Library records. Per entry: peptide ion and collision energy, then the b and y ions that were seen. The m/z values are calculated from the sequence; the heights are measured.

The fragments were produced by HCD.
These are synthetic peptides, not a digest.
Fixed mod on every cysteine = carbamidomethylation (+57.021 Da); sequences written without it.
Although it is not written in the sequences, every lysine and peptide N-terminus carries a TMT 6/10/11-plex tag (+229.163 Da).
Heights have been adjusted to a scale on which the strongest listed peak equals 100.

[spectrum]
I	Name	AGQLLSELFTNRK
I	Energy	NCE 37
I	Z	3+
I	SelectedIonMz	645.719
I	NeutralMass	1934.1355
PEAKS
mz 120.081, relInt 32, ann F immonium
mz 266.692, relInt 5, ann y2++
mz 301.207, relInt 36, ann b1
mz 323.714, relInt 9, ann y3++
mz 358.229, relInt 14, ann b2
mz 376.276, relInt 50, ann y1
mz 447.772, relInt 5, ann y5++
mz 486.287, relInt 59, ann b3
mz 504.314, relInt 100, ann y6++
mz 568.835, relInt 5, ann y7++
mz 599.371, relInt 77, ann b4
mz 612.351, relInt 18, ann y8++
mz 668.893, relInt 23, ann y9++
mz 712.456, relInt 45, ann b5
mz 725.435, relInt 27, ann y10++
mz 747.467, relInt 18, ann y4
mz 780.441, relInt 18, ann b12++
mz 799.488, relInt 32, ann b6
mz 817.975, relInt 82, ann y12++
mz 894.536, relInt 23, ann y5
mz 928.530, relInt 86, ann b7
mz 1007.620, relInt 14, ann y6
mz 1041.614, relInt 32, ann b8
mz 1136.662, relInt 9, ann y7
mz 1188.683, relInt 9, ann b9
mz 1223.695, relInt 32, ann y8
mz 1289.730, relInt 9, ann b10
mz 1336.779, relInt 18, ann y9
mz 1449.863, relInt 5, ann y10

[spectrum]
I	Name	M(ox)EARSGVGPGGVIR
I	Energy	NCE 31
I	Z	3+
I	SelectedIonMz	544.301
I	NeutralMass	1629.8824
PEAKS
mz 175.119, relInt 48, ann y1
mz 288.203, relInt 2, ann y2
mz 299.687, relInt 14, ann y6++
mz 328.198, relInt 11, ann y7++
mz 367.197, relInt 10, ann b4++
mz 377.206, relInt 3, ann b1
mz 410.713, relInt 3, ann b5++
mz 488.758, relInt 3, ann b7++
mz 501.314, relInt 7, ann y5
mz 506.248, relInt 24, ann b2
mz 527.809, relInt 1, ann y11++
mz 563.328, relInt 100, ann y12++
mz 577.285, relInt 2, ann b3
mz 594.306, relInt 2, ann b10++
mz 598.367, relInt 13, ann y6
mz 622.816, relInt 12, ann b11++
mz 627.849, relInt 12, ann y13++
mz 655.389, relInt 23, ann y7
mz 672.351, relInt 29, ann b12++
mz 728.893, relInt 18, ann b13++
mz 754.457, relInt 2, ann y8
mz 811.478, relInt 5, ann y9
mz 898.510, relInt 9, ann y10

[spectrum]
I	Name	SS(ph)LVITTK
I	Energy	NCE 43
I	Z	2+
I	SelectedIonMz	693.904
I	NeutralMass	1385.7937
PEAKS
mz 317.202, relInt 67, ann b1
mz 376.276, relInt 78, ann y1
mz 477.323, relInt 64, ann y2
mz 484.201, relInt 9, ann b2
mz 578.371, relInt 100, ann y3
mz 597.285, relInt 4, ann b3
mz 691.455, relInt 66, ann y4
mz 696.353, relInt 13, ann b4
mz 790.524, relInt 22, ann y5
mz 809.437, relInt 4, ann b5
mz 903.608, relInt 9, ann y6

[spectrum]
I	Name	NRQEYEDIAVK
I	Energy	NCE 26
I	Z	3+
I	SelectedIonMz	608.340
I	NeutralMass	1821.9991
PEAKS
mz 250.661, relInt 3, ann b2++
mz 314.690, relInt 1, ann b3++
mz 376.276, relInt 19, ann y1
mz 379.211, relInt 12, ann b4++
mz 460.743, relInt 3, ann b5++
mz 475.344, relInt 20, ann y2
mz 500.314, relInt 1, ann b2
mz 525.264, relInt 15, ann b6++
mz 546.381, relInt 30, ann y3
mz 582.778, relInt 100, ann b7++
mz 639.320, relInt 21, ann b8++
mz 659.465, relInt 38, ann y4
mz 674.838, relInt 20, ann b9++
mz 724.373, relInt 8, ann b10++
mz 740.404, relInt 5, ann y10++
mz 774.492, relInt 8, ann y5
mz 903.535, relInt 2, ann y6
mz 1066.598, relInt 3, ann y7
mz 1348.669, relInt 1, ann b9

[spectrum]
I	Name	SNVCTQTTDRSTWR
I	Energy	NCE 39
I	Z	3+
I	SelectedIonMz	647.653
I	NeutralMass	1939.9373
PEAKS
mz 175.119, relInt 100, ann y1
mz 317.202, relInt 16, ann b1
mz 353.193, relInt 96, ann y5++
mz 361.198, relInt 10, ann y2
mz 410.707, relInt 6, ann y6++
mz 431.245, relInt 69, ann b2
mz 462.246, relInt 9, ann y3
mz 511.754, relInt 5, ann y8++
mz 530.314, relInt 83, ann b3
mz 549.278, relInt 30, ann y4
mz 575.784, relInt 5, ann y9++
mz 690.344, relInt 38, ann b4
mz 696.841, relInt 11, ann b10++
mz 705.379, relInt 10, ann y5
mz 706.323, relInt 8, ann y11++
mz 755.857, relInt 12, ann y12++
mz 790.880, relInt 19, ann b12++
mz 791.392, relInt 28, ann b5
mz 812.878, relInt 14, ann y13++
mz 883.920, relInt 22, ann b13++
mz 919.451, relInt 11, ann b6
mz 1020.498, relInt 4, ann b7
mz 1236.573, relInt 12, ann b9

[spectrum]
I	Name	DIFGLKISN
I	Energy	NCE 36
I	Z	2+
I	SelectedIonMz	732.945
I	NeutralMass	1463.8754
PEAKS
mz 345.197, relInt 100, ann b1
mz 458.281, relInt 48, ann b2
mz 566.860, relInt 80, ann b6++
mz 605.350, relInt 36, ann b3
mz 623.402, relInt 52, ann b7++
mz 662.371, relInt 36, ann b4
mz 666.918, relInt 40, ann b8++
mz 690.435, relInt 20, ann y4
mz 775.455, relInt 36, ann b5
mz 803.519, relInt 8, ann y5
mz 860.540, relInt 32, ann y6
mz 1007.609, relInt 44, ann y7
mz 1120.693, relInt 28, ann y8

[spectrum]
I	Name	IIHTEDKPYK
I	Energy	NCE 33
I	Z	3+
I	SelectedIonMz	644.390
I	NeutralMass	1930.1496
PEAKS
mz 343.254, relInt 28, ann b1
mz 376.276, relInt 9, ann y1
mz 456.338, relInt 21, ann b2
mz 497.328, relInt 100, ann y4++
mz 539.339, relInt 4, ann y2
mz 554.842, relInt 12, ann y5++
mz 593.397, relInt 8, ann b3
mz 619.363, relInt 8, ann y6++
mz 636.392, relInt 27, ann y3
mz 648.390, relInt 22, ann b7++
mz 669.887, relInt 15, ann y7++
mz 694.445, relInt 2, ann b4
mz 738.417, relInt 30, ann y8++
mz 778.448, relInt 6, ann b9++
mz 794.959, relInt 31, ann y9++
mz 823.488, relInt 5, ann b5
mz 938.514, relInt 35, ann b6
mz 993.650, relInt 7, ann y4

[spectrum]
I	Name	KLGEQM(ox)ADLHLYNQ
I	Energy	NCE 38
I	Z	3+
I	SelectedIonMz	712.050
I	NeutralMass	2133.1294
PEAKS
mz 147.076, relInt 17, ann y1
mz 261.119, relInt 18, ann y2
mz 294.218, relInt 5, ann b1++
mz 350.760, relInt 5, ann b2++
mz 379.270, relInt 3, ann b3++
mz 424.183, relInt 3, ann y3
mz 443.792, relInt 15, ann b4++
mz 507.821, relInt 23, ann b5++
mz 581.339, relInt 9, ann b6++
mz 587.428, relInt 6, ann b1
mz 616.857, relInt 6, ann b7++
mz 674.371, relInt 100, ann b8++
mz 700.512, relInt 2, ann b2
mz 730.913, relInt 45, ann b9++
mz 799.442, relInt 3, ann b10++
mz 886.576, relInt 2, ann b4
mz 1347.734, relInt 2, ann b8